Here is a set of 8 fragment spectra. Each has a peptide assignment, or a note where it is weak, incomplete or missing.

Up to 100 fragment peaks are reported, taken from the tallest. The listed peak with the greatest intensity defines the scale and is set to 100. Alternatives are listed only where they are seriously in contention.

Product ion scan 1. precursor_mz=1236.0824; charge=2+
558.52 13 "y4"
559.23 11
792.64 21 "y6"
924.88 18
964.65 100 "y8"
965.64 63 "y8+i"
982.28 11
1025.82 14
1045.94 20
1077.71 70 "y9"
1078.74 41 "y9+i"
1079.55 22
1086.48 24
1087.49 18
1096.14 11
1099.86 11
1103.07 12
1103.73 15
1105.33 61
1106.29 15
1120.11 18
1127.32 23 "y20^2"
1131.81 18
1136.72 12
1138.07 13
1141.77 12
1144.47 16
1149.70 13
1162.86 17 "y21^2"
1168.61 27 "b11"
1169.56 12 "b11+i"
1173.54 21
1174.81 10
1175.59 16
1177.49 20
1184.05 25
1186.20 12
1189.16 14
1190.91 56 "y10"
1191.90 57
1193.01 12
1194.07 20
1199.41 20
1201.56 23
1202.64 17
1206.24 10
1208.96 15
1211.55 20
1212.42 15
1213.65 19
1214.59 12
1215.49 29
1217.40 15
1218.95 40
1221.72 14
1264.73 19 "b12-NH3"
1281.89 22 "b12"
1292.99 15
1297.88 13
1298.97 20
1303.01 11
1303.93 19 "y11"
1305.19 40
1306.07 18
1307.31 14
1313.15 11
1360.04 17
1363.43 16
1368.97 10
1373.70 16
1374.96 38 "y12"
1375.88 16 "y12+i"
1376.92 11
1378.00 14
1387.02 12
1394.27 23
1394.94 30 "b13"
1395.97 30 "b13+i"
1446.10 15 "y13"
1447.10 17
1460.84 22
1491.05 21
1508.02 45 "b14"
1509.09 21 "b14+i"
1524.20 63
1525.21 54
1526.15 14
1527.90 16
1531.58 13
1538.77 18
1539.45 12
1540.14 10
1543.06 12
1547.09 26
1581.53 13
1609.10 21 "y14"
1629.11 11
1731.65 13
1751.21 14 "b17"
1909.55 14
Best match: FASEQGNEYAALLIGDAYYYGR - firm
Elemental formula: C113H159N27O36
Theoretical neutral mass: 2470.1441 Da
Explained intensity: 34%
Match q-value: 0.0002

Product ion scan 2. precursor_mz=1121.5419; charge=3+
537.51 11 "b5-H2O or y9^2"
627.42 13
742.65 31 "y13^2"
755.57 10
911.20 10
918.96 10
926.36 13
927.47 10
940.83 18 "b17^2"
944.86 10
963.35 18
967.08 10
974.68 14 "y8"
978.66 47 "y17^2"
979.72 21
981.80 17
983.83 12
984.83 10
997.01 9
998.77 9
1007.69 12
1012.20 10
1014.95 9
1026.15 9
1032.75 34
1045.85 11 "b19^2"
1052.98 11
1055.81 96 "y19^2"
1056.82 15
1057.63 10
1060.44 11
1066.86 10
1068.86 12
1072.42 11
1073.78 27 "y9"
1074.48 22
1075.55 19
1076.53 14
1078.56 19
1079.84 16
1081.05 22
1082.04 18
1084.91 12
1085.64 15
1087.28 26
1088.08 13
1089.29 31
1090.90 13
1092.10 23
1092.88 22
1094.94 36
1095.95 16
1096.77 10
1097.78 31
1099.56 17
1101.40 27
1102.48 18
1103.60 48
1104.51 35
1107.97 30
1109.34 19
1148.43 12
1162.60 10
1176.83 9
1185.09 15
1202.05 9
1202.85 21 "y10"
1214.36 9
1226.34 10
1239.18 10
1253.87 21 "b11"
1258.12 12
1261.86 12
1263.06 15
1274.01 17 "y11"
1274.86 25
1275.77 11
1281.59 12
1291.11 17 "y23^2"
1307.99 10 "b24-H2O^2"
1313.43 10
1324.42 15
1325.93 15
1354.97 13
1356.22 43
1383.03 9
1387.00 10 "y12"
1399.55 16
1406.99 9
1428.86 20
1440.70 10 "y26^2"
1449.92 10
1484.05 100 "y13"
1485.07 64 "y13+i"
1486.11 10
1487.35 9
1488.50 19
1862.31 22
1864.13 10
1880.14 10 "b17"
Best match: EPQEAVENVEKPGDEEVPIAEVENELVENK - good
Elemental formula: C143H228N36O57
Theoretical neutral mass: 3361.6049 Da
Explained intensity: 29%
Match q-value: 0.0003
Source protein: Elongation factor Ts (SELMODRAFT_40704, D8T3V5)
Position in protein: 330-359

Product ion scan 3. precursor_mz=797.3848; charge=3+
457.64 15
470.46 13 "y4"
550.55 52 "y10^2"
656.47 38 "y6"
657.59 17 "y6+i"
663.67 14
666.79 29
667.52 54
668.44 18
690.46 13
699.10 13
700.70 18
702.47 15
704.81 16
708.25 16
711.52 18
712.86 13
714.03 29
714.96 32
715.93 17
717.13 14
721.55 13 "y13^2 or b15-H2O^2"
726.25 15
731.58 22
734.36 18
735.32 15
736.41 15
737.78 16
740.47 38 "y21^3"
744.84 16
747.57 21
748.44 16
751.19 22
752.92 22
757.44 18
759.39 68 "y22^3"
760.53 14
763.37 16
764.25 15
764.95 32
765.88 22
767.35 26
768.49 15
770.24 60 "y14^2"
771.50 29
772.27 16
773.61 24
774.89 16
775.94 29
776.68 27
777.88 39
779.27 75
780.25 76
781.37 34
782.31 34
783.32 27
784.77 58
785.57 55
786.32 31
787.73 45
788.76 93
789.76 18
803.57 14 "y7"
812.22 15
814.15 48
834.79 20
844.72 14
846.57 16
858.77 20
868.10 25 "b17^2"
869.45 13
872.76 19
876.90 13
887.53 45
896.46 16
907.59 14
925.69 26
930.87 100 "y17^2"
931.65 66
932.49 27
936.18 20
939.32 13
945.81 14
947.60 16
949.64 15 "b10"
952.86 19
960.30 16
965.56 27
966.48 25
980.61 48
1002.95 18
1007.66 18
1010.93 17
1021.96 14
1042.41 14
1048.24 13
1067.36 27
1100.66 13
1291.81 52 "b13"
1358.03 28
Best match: DGSGDVSFSPVKDPAQFSVSHAR - firm
Elemental formula: C103H156N30O36
Theoretical neutral mass: 2389.1299 Da
Explained intensity: 19%
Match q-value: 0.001

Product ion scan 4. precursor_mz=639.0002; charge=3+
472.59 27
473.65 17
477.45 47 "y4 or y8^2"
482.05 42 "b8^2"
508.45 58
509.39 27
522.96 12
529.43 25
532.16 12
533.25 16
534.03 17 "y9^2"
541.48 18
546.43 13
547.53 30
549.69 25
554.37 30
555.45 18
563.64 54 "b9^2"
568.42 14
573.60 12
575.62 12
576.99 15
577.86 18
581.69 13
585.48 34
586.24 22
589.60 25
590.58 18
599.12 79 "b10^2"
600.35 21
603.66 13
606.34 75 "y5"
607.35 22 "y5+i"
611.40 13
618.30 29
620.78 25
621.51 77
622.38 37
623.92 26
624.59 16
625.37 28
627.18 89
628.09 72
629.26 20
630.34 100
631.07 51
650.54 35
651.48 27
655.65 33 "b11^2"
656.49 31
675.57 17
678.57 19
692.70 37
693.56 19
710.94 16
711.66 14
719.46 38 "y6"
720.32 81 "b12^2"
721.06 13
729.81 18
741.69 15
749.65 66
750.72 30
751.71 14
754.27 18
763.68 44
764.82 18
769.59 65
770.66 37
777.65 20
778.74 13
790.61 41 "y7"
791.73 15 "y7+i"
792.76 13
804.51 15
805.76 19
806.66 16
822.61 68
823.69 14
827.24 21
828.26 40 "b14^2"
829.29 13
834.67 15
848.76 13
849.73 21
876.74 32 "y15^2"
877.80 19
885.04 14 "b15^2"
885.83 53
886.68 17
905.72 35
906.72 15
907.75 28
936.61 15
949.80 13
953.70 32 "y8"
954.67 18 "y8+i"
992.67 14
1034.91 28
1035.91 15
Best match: YKVPYPTLYALESENK - firm
Elemental formula: C90H135N19O27
Theoretical neutral mass: 1913.9775 Da
Explained intensity: 24%
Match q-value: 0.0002

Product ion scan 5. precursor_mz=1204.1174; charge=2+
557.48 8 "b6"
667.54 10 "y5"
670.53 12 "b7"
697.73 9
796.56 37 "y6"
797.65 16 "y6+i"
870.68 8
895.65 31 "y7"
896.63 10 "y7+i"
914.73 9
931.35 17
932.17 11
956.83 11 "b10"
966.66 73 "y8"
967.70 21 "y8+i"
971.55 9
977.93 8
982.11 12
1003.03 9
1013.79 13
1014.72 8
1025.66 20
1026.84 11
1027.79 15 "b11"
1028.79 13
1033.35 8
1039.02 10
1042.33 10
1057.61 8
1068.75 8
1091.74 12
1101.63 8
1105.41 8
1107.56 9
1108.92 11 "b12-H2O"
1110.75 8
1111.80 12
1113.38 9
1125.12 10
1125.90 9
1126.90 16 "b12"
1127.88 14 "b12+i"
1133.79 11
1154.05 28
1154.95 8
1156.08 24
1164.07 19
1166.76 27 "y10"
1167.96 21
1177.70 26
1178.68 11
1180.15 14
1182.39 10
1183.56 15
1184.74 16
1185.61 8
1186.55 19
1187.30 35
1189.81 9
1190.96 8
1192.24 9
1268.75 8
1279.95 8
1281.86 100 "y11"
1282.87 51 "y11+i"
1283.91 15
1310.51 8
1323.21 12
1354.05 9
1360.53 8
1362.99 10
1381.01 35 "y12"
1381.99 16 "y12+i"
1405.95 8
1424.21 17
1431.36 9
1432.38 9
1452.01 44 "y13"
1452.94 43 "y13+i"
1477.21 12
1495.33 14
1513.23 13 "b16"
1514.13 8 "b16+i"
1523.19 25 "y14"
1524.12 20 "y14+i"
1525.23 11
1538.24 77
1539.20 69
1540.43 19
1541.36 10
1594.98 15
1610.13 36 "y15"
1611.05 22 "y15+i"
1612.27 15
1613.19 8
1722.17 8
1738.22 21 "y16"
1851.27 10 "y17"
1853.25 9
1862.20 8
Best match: LAISTALQSAAVDSIAVEDFEEK - firm
Elemental formula: C105H171N25O39
Theoretical neutral mass: 2406.2166 Da
Explained intensity: 44%
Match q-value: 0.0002
Source protein: Large ribosomal subunit protein uL4c (SELMODRAFT_57647, D8R4X0)
Position in protein: 111-133

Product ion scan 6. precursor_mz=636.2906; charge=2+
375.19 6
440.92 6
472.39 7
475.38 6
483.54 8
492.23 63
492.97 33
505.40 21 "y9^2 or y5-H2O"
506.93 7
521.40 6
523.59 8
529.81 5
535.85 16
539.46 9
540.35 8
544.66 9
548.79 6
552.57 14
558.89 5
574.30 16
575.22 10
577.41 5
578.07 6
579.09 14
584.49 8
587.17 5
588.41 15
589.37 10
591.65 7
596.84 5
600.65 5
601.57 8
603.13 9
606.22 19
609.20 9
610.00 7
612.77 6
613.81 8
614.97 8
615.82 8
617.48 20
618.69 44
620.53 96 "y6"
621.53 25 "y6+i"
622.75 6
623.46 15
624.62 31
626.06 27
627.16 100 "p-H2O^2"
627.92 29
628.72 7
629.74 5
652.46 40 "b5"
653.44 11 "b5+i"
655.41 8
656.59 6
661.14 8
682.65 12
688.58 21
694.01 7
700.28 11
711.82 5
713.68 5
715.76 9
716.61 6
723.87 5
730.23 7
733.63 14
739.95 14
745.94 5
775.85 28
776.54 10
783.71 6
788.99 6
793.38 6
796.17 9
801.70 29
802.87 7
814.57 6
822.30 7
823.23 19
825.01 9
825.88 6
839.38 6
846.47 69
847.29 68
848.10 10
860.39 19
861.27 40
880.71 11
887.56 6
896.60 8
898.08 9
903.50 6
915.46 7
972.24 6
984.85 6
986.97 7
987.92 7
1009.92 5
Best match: DFEM[Oxidation]LPFGSGR - firm
Elemental formula: C56H82N14O18S
Theoretical neutral mass: 1270.5652 Da
Explained intensity: 20%
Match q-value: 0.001

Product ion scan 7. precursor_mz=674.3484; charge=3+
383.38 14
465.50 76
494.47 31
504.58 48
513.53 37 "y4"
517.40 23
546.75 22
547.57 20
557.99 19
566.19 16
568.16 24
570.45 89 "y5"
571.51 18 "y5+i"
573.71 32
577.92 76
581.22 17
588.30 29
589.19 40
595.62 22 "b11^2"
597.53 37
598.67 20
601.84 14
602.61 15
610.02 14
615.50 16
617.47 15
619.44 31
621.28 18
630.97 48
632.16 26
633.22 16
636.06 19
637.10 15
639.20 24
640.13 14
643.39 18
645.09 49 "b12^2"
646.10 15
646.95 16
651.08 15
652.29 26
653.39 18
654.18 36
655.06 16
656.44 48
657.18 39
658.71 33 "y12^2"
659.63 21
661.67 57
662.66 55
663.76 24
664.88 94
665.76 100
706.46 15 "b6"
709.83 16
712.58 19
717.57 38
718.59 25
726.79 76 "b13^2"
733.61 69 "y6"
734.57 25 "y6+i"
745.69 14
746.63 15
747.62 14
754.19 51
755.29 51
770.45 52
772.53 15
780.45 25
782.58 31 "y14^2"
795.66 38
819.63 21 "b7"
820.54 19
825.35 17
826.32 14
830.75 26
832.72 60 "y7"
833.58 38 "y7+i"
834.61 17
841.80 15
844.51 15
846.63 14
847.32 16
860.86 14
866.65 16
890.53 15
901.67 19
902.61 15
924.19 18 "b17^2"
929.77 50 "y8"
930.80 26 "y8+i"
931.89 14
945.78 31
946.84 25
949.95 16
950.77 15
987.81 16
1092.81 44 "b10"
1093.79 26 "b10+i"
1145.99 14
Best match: KDVDTFIASDPVYGPQLR - firm
Elemental formula: C91H141N23O29
Theoretical neutral mass: 2020.0266 Da
Explained intensity: 26%
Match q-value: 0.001
Source protein: Uncharacterized protein (SELMODRAFT_403366, D8QTY3)
Position in protein: 27-44

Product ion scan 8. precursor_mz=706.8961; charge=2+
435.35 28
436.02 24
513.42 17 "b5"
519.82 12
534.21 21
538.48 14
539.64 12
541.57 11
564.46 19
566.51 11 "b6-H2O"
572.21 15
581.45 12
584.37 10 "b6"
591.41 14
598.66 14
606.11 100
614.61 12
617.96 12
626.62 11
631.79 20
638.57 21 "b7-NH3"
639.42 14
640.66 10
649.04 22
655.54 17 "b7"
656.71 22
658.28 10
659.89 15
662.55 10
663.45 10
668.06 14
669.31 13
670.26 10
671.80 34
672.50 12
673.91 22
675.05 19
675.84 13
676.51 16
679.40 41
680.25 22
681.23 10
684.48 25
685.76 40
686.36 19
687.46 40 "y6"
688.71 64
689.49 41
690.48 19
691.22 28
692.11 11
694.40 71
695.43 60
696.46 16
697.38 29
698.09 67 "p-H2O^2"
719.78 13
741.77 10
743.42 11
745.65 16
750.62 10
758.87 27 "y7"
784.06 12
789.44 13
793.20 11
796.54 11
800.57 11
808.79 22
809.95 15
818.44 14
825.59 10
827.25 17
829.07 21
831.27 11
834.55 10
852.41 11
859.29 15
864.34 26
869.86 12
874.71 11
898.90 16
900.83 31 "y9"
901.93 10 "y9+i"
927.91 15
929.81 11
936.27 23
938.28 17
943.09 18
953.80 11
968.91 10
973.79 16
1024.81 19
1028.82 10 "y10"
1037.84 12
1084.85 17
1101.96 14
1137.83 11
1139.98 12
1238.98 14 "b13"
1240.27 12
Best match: GLDVQAAASNIVVR - fair

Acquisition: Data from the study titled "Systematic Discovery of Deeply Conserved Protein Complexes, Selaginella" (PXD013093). Sample organism: Selaginella moellendorffii. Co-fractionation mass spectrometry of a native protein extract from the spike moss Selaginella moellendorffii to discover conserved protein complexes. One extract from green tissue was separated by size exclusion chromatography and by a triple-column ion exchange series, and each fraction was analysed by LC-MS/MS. Proteins were subjected to digestion with trypsin. The peptides were measured on Orbitrap Fusion Lumos. Fragment tolerance: 0.5 m/z.